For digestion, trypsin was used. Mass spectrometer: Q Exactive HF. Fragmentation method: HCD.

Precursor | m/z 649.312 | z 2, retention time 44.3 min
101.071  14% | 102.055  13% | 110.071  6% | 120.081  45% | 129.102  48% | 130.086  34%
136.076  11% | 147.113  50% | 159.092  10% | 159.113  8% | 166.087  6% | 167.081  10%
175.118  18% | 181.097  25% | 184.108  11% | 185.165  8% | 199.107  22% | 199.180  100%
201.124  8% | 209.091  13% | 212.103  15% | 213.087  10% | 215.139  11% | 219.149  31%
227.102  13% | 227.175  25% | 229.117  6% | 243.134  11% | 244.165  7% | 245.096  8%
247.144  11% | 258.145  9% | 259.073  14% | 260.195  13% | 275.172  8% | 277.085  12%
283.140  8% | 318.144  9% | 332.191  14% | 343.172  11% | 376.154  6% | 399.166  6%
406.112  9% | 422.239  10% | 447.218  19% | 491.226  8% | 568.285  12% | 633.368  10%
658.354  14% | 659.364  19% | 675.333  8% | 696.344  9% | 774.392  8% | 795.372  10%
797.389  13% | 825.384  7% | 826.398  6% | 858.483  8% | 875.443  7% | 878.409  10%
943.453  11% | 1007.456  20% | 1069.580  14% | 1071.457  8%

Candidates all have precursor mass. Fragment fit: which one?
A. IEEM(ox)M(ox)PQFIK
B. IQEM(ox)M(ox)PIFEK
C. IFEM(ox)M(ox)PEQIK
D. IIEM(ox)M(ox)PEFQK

The answer is D. The matched b and y ions number 3 for A, 2 for B, 2 for C and 6 for D.

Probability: 0.99
Peak assignments:
101.071,imm(Q)
102.055,imm(E)
120.081,imm(F)
129.102,y1-H2O
130.086,y1-NH3
147.113,y1
199.180,a2
227.175,b2
258.145,y2-NH3
275.172,y2
422.239,y3
795.372,y6
878.409,y7-CH4SO
1007.456,y8-CH4SO
1071.457,y8